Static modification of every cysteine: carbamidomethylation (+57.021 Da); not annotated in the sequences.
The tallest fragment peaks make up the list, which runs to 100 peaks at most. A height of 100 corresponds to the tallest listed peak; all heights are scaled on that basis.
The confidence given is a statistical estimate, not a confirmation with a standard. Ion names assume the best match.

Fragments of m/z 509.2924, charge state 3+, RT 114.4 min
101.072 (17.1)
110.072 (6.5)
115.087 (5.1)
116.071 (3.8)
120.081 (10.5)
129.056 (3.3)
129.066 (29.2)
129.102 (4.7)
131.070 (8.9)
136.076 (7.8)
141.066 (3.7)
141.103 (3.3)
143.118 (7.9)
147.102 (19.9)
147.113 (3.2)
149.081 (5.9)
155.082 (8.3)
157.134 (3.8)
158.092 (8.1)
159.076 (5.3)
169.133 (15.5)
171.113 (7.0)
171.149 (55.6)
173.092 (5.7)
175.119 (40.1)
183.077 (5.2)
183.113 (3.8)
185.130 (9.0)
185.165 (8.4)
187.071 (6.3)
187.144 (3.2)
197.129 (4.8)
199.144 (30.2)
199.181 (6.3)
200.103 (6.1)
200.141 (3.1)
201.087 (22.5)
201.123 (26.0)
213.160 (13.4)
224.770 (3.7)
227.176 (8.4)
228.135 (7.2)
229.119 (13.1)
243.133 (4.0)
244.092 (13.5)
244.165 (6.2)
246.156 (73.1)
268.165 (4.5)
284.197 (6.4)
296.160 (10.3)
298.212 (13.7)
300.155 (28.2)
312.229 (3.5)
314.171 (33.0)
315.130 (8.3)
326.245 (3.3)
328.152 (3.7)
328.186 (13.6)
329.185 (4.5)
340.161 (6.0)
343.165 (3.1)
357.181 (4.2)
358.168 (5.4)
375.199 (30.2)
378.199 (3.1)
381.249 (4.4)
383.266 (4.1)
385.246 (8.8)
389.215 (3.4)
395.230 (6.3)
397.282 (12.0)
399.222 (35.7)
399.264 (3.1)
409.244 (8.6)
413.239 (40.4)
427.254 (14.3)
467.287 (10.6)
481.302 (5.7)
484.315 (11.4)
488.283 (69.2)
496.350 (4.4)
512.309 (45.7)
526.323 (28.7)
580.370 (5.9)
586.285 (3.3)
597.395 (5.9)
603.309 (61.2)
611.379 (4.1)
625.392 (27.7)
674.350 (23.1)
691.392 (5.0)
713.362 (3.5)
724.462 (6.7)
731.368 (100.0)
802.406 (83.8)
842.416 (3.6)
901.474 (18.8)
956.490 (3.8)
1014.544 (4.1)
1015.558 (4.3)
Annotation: 175.119 = y1 +R, 246.156 = y2 +A, 375.199 = y3 +E, 488.283 = y4 +L, 603.309 = y5 +D, 674.350 = y6 +A, 731.368 = y7 +G, 802.406 = y8 +A, 901.474 = y9 +V, 199.144 = b2 +VV, 328.186 = b3 +E, 399.222 = b4 +A, 512.309 = b5 +L, 625.392 = b6 +L, 724.462 = b7 +V, 158.092 = y1-NH3, 358.168 = y3-NH3, 586.285 = y5-NH3, 713.362 = y7-H2O, 171.149 = a2, 484.315 = a5, 597.395 = a6, 101.072 = internal AG-CO, 129.066 = internal AG, 143.118 = internal VA-CO, 157.134 = internal AL-CO, 159.076 = internal AD-CO, 171.113 = internal VA, 173.092 = internal EA-CO, 183.077 = internal EA-H2O, 185.130 = internal AL, 185.165 = internal LV-CO, 187.071 = internal AD, 199.181 = internal LL-CO, 200.103 = internal AGA, 201.087 = internal EA, 201.123 = internal VE-CO, 213.160 = internal LV, 227.176 = internal LL, 228.135 = internal VAG, 229.119 = internal VE, 243.133 = internal LE, 244.092 = internal GAD, 284.197 = internal LVA, 296.160 = internal EAL-H2O, 298.212 = internal ALL, 300.155 = internal VEA, 314.171 = internal EAL, 315.130 = internal AGAD, 326.245 = internal LLV, 397.282 = internal ALLV, 413.239 = internal VEAL, 427.254 = internal EALL
Proposed peptide: VVEALLVAGADLEAR
Probability correct: 99%
Modifications: none | Molecular formula: C67H116N18O22 | Explained intensity: 80% | Bonds covered: 13 of 14 | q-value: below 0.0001 | Protein match: Uncharacterized protein (CHLRE_17g735350v5, A0A2K3CRC2) | Protein positions: 231-245 | Species: Chlamydomonas reinhardtii

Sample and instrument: Species of origin: Chlamydomonas reinhardtii. Digest: trypsin. The instrument in this experiment was Q Exactive HF; ions were fragmented by HCD.